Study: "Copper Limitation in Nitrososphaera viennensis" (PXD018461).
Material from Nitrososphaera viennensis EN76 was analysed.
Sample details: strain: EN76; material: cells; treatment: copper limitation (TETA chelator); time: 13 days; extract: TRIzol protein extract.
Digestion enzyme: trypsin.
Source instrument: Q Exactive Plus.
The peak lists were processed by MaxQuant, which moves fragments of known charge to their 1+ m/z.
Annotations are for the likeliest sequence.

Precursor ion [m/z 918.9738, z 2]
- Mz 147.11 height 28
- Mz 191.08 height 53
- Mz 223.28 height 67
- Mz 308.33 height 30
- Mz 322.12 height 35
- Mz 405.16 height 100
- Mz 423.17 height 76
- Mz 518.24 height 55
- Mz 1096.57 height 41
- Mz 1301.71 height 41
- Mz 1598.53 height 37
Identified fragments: 147.11 = y1 +K | 1301.71 = y11 | 191.08 = b1 +[+43.0058]-F | 322.12 = b2 +M | 423.17 = b3 +T | 405.16 = b3-H2O | 518.24 = b4-H2O
ID: [+43.0058]-FMTIEDQVDEVLKVK
P(correct): 40%
Alternative assignments: something else - 60%
Measured neutral mass: 1835.933 Da